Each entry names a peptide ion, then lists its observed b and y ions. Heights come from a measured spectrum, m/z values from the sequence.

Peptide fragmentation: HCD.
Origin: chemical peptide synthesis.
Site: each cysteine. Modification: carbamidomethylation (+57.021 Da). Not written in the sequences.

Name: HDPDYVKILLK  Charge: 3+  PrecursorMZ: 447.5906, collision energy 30
147.113(69) = y1+
187.144(3) = y3++
253.093(100) = b2+
260.197(22) = y2+
307.734(12) = y5++
350.146(3) = b3+
357.268(8) = y6++
373.281(18) = y3+
438.799(42) = y7++
465.173(53) = b4+
484.745(52) = b8++
486.365(39) = y4+
496.313(3) = y8++
541.287(37) = b9++
544.839(59) = y9++
597.830(10) = b10++
602.353(19) = y10++
614.460(57) = y5+
628.236(64) = b5+
713.528(12) = y6+
727.305(51) = b6+
855.400(9) = b7+
876.592(5) = y7+
968.484(4) = b8+
991.619(4) = y8+

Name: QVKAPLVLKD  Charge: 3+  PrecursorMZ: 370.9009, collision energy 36
134.045(6) = y1+
228.134(11) = b2+
262.140(100) = y2+
262.663(3) = b5++
356.229(4) = b3+
375.224(35) = y3+
427.266(22) = b4+
474.292(11) = y4+
524.319(3) = b5+
587.376(3) = y5+
637.403(3) = b6+
684.429(1) = y6+

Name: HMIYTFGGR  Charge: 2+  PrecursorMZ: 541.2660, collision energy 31
175.119(4) = y1+
232.140(1) = y2+
269.107(68) = b2+
289.162(3) = y3+
382.191(13) = b3+
436.230(5) = y4+
472.737(1) = y8++
537.278(13) = y5+
545.254(2) = b4+
646.302(1) = b5+
700.341(47) = y6+
793.370(1) = b6+
813.425(100) = y7+
850.392(1) = b7+
907.413(1) = b8+
944.466(59) = y8+

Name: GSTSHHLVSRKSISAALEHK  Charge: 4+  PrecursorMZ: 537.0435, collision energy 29
145.061(19) = b2+
147.113(53) = y1+
284.172(28) = y2+
299.171(9) = y5++
334.690(6) = y6++
360.675(4) = b7++
378.206(8) = y7++
413.214(9) = y3+
464.257(6) = b13+++
493.267(9) = b14+++
516.946(20) = b15+++
526.298(31) = y4+
540.625(10) = b16+++
559.325(15) = y15+++
597.336(29) = y5+
605.011(23) = y16+++
620.362(8) = y11++
621.334(12) = b18+++
634.022(43) = y17+++
663.878(10) = y12++
667.020(18) = b19+++
667.704(100) = y18+++
668.373(52) = y6+
713.412(29) = y13++
739.397(10) = b14++
755.405(17) = y7+
769.954(13) = y14++
774.916(8) = b15++
838.484(12) = y15++
931.498(11) = b18++

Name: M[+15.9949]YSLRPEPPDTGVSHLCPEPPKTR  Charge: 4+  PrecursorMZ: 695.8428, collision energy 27
175.119(14) = y1+
299.687(28) = y5++
311.106(22) = b2+
334.165(5) = b5++
398.138(5) = b3+
412.735(8) = y7++
447.213(20) = b7++
492.750(12) = y8++
493.258(5) = y13+++
495.739(23) = b8++
501.314(10) = y4+
526.940(8) = y14+++
549.292(8) = y9++
561.931(6) = b15+++
597.633(13) = y16+++
598.367(59) = y5+
599.626(5) = b16+++
617.822(10) = y10++
629.984(59) = y17+++
661.338(13) = y11++
667.323(6) = b5+
739.383(19) = y13++
757.383(5) = y20+++
764.376(5) = b6+
789.906(30) = y14++
795.078(22) = y21+++
824.088(100) = y22+++
847.420(18) = y15++
878.443(30) = y23+++
893.419(57) = b7+
895.946(52) = y16++
944.473(24) = y17++
984.493(20) = y8+
1097.577(6) = y9+

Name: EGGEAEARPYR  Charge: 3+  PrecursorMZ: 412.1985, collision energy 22
175.119(4) = y1+
187.071(19) = b2+
244.093(2) = b3+
296.172(3) = y4++
331.690(34) = y5++
396.212(41) = y6++
431.730(100) = y7++
435.235(8) = y3+
496.251(14) = y8++
524.762(26) = y9++
553.273(17) = y10++

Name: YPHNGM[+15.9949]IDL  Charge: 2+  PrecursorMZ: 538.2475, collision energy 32
132.102(59) = y1+
247.129(64) = y2+
261.123(8) = b2+
358.645(34) = b6++
398.182(12) = b3+
472.700(25) = b8++
569.247(22) = b5+
716.282(100) = b6+
829.366(20) = b7+
944.393(34) = b8+

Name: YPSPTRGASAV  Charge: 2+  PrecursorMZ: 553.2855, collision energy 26
118.086(6) = y1+
189.123(6) = y2+
261.123(22) = b2+
276.155(2) = y3+
348.155(15) = b3+
379.711(8) = y8++
404.214(1) = y5+
415.711(1) = b8++
423.227(13) = y9++
445.208(1) = b4+
459.227(5) = b9++
471.754(100) = y10++
494.746(16) = b10++
560.315(1) = y6+
661.363(2) = y7+
758.416(43) = y8+
830.416(3) = b8+
845.448(57) = y9+
917.448(5) = b9+
942.500(13) = y10+
988.485(7) = b10+

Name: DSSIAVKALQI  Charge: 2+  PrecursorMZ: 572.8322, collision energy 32
132.102(28) = y1+
203.066(19) = b2+
260.160(17) = y2+
290.098(23) = b3+
373.245(5) = y3+
386.714(1) = b8++
403.182(12) = b4+
443.256(1) = b9++
444.282(3) = y4+
474.219(21) = b5+
572.377(46) = y5+
573.288(10) = b6+
671.445(40) = y6+
701.383(2) = b7+
742.482(100) = y7+
772.420(25) = b8+
855.566(14) = y8+
885.504(18) = b9+
942.598(8) = y9+
1013.563(6) = b10+

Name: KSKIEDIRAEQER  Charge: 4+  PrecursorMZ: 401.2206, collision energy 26
175.119(6) = y1+
216.134(12) = b2+
229.160(1) = b4++
293.682(1) = b5++
304.162(3) = y2+
344.229(2) = b3+
351.195(3) = b6++
390.887(1) = b10+++
394.704(7) = y6++
407.737(1) = b7++
420.218(2) = y10+++
432.220(5) = y3+
451.246(100) = y7++
462.916(7) = y11+++
491.927(66) = y12+++
508.760(40) = y8++
561.263(1) = y4+
573.281(46) = y9++
585.828(1) = b10++
629.823(48) = y10++
632.300(2) = y5+
693.870(1) = y11++

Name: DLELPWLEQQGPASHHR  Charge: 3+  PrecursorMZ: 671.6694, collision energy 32
175.119(13) = y1+
229.118(69) = b2+
312.178(12) = y2+
352.683(3) = y6++
358.161(62) = b3+
381.194(2) = y7++
445.223(1) = y8++
449.237(8) = y3+
471.245(4) = b4+
509.252(3) = y9++
536.269(8) = y4+
573.774(6) = y10++
607.306(2) = y5+
630.316(14) = y11++
704.359(16) = y6+
723.355(14) = y12++
754.377(3) = b6+
761.380(34) = y7+
771.882(100) = y13++
828.424(11) = y14++
889.439(15) = y8+
892.945(8) = y15++
1017.497(14) = y9+
1146.540(20) = y10+
1259.624(14) = y11+
1445.703(2) = y12+

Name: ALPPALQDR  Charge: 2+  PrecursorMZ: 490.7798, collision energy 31
175.119(4) = y1+
185.128(3) = b2+
266.148(1) = y4++
282.181(1) = b3+
290.146(1) = y2+
350.193(29) = y6++
379.234(1) = b4+
398.719(100) = y7++
418.204(2) = y3+
531.289(3) = y4+
602.326(8) = y5+
699.378(33) = y6+
796.431(17) = y7+

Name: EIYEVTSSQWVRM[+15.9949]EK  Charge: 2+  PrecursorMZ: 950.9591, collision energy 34
147.113(24) = y1+
243.134(99) = b2+
406.197(46) = b3+
535.240(61) = b4+
579.292(29) = y4+
634.308(17) = b5+
634.309(17) = y10++
678.360(21) = y5+
683.843(14) = y11++
822.388(13) = b7+
829.896(29) = y13++
864.440(22) = y6+
886.438(18) = y14++
992.498(15) = y7+
1079.530(22) = y8+
1166.562(72) = y9+
1267.610(100) = y10+
1366.678(22) = y11+
1495.721(13) = y12+

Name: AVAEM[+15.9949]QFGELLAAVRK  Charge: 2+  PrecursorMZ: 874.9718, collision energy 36
147.113(8) = y1+
171.113(41) = b2+
242.150(30) = b3+
303.214(9) = y2+
371.193(23) = b4+
402.282(10) = y3+
473.319(28) = y4+
544.357(35) = y5+
657.441(25) = y6+
770.525(43) = y7+
899.567(8) = y8+
956.589(100) = y9+
1103.657(68) = y10+
1231.716(39) = y11+